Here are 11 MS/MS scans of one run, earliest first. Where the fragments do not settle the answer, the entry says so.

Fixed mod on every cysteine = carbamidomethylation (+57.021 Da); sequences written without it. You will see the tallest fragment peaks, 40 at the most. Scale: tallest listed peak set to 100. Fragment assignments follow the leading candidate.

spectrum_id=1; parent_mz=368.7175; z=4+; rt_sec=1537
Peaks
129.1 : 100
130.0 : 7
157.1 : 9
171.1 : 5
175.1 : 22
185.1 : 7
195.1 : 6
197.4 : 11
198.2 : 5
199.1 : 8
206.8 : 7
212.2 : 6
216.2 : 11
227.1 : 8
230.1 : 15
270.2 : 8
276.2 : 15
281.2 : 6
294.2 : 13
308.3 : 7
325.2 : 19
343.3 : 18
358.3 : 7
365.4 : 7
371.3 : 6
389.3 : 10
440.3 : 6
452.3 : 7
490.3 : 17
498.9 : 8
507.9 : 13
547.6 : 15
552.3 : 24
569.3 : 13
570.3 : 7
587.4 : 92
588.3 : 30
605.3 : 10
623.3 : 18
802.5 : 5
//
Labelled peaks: y1 +R 175.1 | y2 +T 276.2 | y3 +L 389.3 | y3(2+) 195.1 | y4 +T 490.3 | y5 +P 587.4 | y5(2+) 294.2 | y6(2+) +K 358.3 | y7 +S 802.5 | y8(2+) +T 452.3 | b2 +TK 230.1 | b3 +L 343.3 | b4 +P 440.3 | b5 +E 569.3 | y1-H2O 157.1 | y9-H2O(2+) 507.9 | b2-H2O 212.2 | b3-H2O 325.2 | b5-NH3 552.3 | y5 M+1 588.3
ID: TKLPETSKPTLTR (0.99)
Chemical formula: C64H114N18O21
Mass error: +0.2 ppm
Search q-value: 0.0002
Measured neutral mass: 1470.841 Da

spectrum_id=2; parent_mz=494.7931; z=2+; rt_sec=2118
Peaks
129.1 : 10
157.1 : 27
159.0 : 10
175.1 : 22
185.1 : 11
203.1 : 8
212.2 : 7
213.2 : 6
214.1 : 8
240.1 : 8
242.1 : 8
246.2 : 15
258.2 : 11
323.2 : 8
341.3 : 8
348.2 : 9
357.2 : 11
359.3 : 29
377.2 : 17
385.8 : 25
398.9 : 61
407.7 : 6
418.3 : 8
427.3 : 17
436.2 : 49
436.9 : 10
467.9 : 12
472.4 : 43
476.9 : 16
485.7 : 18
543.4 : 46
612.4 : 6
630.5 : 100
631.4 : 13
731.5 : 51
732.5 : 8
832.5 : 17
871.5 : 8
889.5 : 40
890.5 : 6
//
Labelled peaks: y1 +R 175.1 | y4 +LWR 630.5 | y5 +T 731.5 | y6 +T 832.5 | b2 +RT 258.2 | b3 +T 359.3 | b4 +L 472.4 | y1-H2O 157.1 | y4-H2O 612.4 | y5-H2O(2+) 357.2 | b2-H2O 240.1 | b3-H2O 341.3 | a1 129.1 | p-H2O(2+) 485.7 | imm W 159.0 | y4 M+1 631.4 | y5 M+1 732.5
ID: RTTLWRR (0.80)
Measured neutral mass: 987.572 Da

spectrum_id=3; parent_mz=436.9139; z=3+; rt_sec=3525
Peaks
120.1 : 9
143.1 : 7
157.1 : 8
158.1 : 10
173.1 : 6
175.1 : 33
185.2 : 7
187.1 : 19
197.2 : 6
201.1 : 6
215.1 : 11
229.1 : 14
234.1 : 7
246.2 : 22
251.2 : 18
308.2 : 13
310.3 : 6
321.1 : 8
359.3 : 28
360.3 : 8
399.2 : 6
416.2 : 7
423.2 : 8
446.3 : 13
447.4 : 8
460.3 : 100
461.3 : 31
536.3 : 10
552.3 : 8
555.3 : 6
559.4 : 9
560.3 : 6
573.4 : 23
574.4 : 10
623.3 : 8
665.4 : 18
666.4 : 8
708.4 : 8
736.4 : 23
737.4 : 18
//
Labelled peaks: y1 +R 175.1 | y4 +ALT 460.3 | y5 +I 573.4 | b2 +AD 187.1 | b4 +VL 399.2 | b5 +H 536.3 | b6 +E 665.4 | b7 +A 736.4 | y1-H2O 157.1 | y1-NH3 158.1 | y5-H2O 555.3 | b8-H2O(2+) 416.2 | y4 M+1 461.3 | y5 M+1 574.4 | b6 M+1 666.4
ID: ADVLHEAIALTR (0.90) / LHGIDEAITLAR (0.05)
More than one sequence is compatible with the scan.
Chemical formula: C57H97N17O18
Mass error: +0.1 ppm
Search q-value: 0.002
Measured neutral mass: 1307.720 Da

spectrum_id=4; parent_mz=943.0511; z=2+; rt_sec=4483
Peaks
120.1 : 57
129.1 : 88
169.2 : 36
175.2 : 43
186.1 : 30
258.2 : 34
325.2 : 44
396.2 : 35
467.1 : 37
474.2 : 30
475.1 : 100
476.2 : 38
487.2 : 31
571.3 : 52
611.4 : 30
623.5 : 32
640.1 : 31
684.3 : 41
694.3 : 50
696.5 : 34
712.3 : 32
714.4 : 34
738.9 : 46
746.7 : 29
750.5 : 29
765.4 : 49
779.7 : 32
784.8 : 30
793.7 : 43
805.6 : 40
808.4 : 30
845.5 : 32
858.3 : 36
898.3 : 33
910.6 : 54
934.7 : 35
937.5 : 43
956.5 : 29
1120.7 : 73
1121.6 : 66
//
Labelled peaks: y1 +R 175.2 | y4 +GIE 474.2 | y5 +P 571.3 | y6 +L 684.3 | y8 +PE 910.6 | y10 +PL 1120.7 | b4 396.2 | b6 +VQ 623.5 | b7 +A 694.3 | b8 +A 765.4 | y15-H2O(2+) 784.8
ID: LGKPVQAAPLPELPGIER (0.99)
Chemical formula: C86H145N23O24
Mass error: +2.3 ppm
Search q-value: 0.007
Measured neutral mass: 1884.088 Da

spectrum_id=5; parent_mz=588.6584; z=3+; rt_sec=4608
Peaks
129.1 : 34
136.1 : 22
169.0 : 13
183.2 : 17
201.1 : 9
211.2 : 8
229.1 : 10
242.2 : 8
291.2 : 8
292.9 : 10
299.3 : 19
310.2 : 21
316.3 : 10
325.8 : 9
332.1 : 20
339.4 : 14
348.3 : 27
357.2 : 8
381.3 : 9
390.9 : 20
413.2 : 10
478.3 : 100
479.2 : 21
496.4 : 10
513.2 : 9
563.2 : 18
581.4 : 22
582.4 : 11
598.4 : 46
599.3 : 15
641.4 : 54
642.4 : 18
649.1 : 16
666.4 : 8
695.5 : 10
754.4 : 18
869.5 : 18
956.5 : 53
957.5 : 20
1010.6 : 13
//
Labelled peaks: y2 +YK 310.2 | y3 +A 381.3 | y4 +P 478.3 | y5 +Y 641.4 | y6 +I 754.4 | y7 +D 869.5 | y8 +S 956.5 | b2 +LK 242.2 | b5 +LDQ 598.4 | b6 +P 695.5 | b6(2+) 348.3 | b9 +LSD 1010.6 | y1-H2O 129.1 | b5-NH3 581.4 | imm Y 136.1 | y4 M+1 479.2 | b5-NH3 M+1 582.4 | b5 M+1 599.3 | y5 M+1 642.4 | y8 M+1 957.5
ID: LKLDQPLSDIYPAYK (0.99)
Chemical formula: C83H130N18O24
Mass error: +1.6 ppm
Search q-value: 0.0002
Measured neutral mass: 1762.953 Da

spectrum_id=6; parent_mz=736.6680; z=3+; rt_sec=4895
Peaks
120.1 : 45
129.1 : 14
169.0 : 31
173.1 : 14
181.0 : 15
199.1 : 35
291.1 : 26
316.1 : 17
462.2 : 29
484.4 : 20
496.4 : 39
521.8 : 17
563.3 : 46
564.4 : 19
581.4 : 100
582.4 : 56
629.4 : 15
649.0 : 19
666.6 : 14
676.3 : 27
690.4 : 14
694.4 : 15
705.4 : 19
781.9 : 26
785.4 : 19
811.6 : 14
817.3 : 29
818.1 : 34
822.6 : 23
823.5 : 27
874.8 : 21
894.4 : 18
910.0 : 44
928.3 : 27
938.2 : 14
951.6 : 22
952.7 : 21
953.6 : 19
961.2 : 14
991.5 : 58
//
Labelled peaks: y4 462.2 | y5 +T 563.3 | y6 +L 676.3 | y8 +AF 894.4 | y9 +P 991.5 | y9(2+) 496.4 | y13(2+) 705.4 | b10 928.3 | b2-H2O 169.0 | b14-H2O(2+) 649.0 | b17(2+) or y7 823.5 | imm F 120.1 | y5 M+1 564.4
ID: EGGEQGGSPEFAAPAFLTGDRD (0.90)
Chemical formula: C94H138N26O36
Mass error: +2.5 ppm
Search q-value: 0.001
Measured neutral mass: 2206.982 Da

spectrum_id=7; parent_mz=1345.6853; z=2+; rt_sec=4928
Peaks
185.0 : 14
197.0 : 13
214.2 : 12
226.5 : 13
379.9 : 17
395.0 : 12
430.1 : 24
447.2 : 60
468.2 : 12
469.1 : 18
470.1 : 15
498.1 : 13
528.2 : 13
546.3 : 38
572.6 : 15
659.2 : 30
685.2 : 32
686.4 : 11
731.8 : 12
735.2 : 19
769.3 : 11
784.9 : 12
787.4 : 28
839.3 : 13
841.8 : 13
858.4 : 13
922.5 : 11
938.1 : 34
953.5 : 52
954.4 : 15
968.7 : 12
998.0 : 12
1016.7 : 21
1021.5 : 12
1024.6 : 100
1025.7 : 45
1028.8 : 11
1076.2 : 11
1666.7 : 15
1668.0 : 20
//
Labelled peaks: y4 447.2 | y5 +V 546.3 | y6 +I 659.2 | y8 +GA 787.4 | y16 1666.7 | y18(2+) +HA 938.1 | b10 953.5 | b11 +A 1024.6 | b21(2+) 1016.7 | y4-NH3 430.1 | y8-H2O 769.3 | b2-H2O 197.0 | b8-H2O 685.2 | y5-H2O or b6-NH3 528.2 | b8-H2O M+1 686.4 | b10 M+1 954.4 | b11 M+1 1025.7
ID: (ac)-ATATTGTGIHAPVQPSEELGAIVGNEK (0.90)
Chemical formula: C115H188N32O42
Mass error: +0.1 ppm
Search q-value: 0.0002
Measured neutral mass: 2689.356 Da

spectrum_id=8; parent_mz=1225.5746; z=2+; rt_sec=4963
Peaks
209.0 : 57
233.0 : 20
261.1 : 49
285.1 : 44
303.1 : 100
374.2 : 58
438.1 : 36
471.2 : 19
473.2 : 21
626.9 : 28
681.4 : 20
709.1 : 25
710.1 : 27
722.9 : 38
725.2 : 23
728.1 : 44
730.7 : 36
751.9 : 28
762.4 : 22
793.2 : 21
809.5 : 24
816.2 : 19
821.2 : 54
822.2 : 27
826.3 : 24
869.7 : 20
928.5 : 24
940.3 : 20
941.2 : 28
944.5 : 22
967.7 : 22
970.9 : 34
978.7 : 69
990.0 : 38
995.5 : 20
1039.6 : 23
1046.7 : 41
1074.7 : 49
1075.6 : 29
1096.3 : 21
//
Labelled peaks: y2 +HF 303.1 | y3 +A 374.2 | y4 +V 473.2 | y9 928.5 | y15(2+) 821.2 | b2 +ME 261.1 | b9 995.5 | b20(2+) 1074.7 | y2-H2O 285.1 | y16-H2O(2+) 869.7 | a2 233.0
ID: MEVSTFDNAHSFRPMAGVVAHF (0.90)
Chemical formula: C109H160N30O31S2
Mass error: +1.6 ppm
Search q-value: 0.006
Measured neutral mass: 2449.135 Da

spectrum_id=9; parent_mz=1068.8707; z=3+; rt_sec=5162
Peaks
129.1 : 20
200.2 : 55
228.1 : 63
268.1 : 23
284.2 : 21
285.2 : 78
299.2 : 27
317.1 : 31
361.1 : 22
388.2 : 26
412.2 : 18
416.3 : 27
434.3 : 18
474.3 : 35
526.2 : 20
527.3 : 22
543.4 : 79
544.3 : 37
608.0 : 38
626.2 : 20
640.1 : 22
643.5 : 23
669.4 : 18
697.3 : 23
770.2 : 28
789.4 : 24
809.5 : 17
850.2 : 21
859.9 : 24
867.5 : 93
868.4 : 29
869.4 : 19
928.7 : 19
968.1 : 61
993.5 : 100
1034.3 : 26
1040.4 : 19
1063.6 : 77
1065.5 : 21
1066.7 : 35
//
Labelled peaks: y3 +AVK 317.1 | y5 +PE 543.4 | y9 867.5 | y9(2+) 434.3 | y11 +AK 1066.7 | y18(2+) 968.1 | y28(3+) 993.5 | b2 +NL 228.1 | b3 +G 285.2 | b4 +M 416.3 | b6 +QV 643.5 | y1-H2O 129.1 | y3-H2O 299.2 | b3-NH3 268.1 | b5-NH3 527.3 | b6-NH3 626.2 | b7-NH3 697.3 | a2 200.2 | a4 388.2 | y9 M+1 868.4
ID: NLGMQVAAQLEDWREANPDAKPGAVPEAVK (0.90)
Chemical formula: C139H222N40O45S
Mass error: -4.1 ppm
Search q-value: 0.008
Measured neutral mass: 3203.590 Da

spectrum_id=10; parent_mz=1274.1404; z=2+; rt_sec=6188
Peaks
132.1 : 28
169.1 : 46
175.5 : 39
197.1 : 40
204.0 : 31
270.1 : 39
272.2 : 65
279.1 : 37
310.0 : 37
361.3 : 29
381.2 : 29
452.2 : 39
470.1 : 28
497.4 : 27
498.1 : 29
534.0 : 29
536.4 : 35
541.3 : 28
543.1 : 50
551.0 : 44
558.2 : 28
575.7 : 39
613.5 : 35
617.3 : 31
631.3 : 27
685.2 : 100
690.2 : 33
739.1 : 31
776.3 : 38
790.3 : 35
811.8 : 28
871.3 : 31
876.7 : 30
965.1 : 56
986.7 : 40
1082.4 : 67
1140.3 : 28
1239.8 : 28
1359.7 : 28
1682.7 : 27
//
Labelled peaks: none
ID: unidentified
Measured neutral mass: 2546.266 Da

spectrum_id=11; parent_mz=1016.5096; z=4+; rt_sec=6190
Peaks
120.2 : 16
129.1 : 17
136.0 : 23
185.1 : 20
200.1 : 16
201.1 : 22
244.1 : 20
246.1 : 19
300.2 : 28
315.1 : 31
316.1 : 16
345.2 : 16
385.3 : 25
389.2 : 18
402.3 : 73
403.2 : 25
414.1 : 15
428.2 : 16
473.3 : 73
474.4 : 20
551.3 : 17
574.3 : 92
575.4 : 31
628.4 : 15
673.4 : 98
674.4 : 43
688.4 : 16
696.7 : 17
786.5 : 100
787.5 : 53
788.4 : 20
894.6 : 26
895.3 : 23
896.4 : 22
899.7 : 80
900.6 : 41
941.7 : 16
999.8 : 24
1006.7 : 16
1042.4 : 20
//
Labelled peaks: y2 +AR 246.1 | y3 +V 345.2 | y4 +G 402.3 | y5 +A 473.3 | y6 +T 574.3 | y7 +V 673.4 | y8 +I 786.5 | y9 +I 899.7 | b2 +AL 185.1 | b3 +D 300.2 | b6 +LSQ 628.4 | b17(2+) 894.6 | y4-NH3 or a4 385.3 | imm F 120.2 | imm Y 136.0 | y4 M+1 403.2 | y5 M+1 474.4 | y6 M+1 575.4 | y7 M+1 674.4 | y8 M+1 787.5 | y9 M+1 900.6
ID: ALDLSQCGPVEGFDANIKGSNDYADIAGADVIIVTAGVAR (0.90)
Chemical formula: C175H280N48O61S
Mass error: +2.2 ppm
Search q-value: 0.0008
Measured neutral mass: 4062.009 Da

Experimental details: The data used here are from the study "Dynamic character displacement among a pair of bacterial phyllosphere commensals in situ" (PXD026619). Organisms in this study: Rhizobium sp. Leaf68 and Sphingomonas sp. Leaf257. enzyme=trypsin. Spectra were recorded on Orbitrap Fusion using HCD fragmentation. MS2 resolution: low (0.5 m/z tolerance).